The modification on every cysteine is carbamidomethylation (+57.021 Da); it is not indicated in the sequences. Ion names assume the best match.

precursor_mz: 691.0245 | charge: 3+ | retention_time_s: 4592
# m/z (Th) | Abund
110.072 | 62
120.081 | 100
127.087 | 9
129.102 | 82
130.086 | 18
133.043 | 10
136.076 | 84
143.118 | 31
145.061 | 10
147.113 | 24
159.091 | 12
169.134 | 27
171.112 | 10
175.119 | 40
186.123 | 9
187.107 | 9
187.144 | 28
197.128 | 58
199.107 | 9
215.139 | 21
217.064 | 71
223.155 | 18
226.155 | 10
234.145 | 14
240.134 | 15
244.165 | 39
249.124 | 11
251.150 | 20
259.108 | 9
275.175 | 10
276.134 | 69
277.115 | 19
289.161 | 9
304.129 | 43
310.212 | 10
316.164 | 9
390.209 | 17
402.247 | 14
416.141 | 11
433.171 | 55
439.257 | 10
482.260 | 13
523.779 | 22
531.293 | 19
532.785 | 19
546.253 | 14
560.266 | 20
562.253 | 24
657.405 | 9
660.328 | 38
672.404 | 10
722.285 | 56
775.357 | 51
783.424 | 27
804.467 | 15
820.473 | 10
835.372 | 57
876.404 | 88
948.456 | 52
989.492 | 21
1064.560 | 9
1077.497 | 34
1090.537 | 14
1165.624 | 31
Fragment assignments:
175.119,y1 +R
289.161,y2 +N
402.247,y3 +I
531.293,y4 +E
660.328,y5 +E
775.357,y6 +D
876.404,y7 +T
989.492,y8 +L
1090.537,y9 +T
197.128,b2 +(+26)-LG
310.212,b3 +I
439.257,b4 +E
783.424,b7 +KTD
275.175,b5-H2O^2
482.260,b9-H2O^2
1064.560,b10-H2O
532.785,b10-H2O^2
169.134,a2
Possible sequences:
1) (+26)-LGIEKTDPTTLTDEEINR: 0.85
Monoisotopic mass: 2070.0481 Da | Precursor error: +1.7 ppm | Intensity explained: 27% | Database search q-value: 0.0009 | Protein match: C-1-tetrahydrofolate synthase, cytoplasmic (MTHFD1, P11586) | Residues: 500-517 | Organism: Homo sapiens | Precursor neutral mass: 2070.052 Da

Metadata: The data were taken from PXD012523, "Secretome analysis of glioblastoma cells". Sample organism: Homo sapiens. Sample details: strain: LN308 glioblastoma cell line; material: conditioned medium (secretome); medium: serum-free DMEM; extract: ethanol-precipitated proteins, tryptic digest. Enzyme: trypsin. Precursors were fragmented using HCD; instrument: Q Exactive.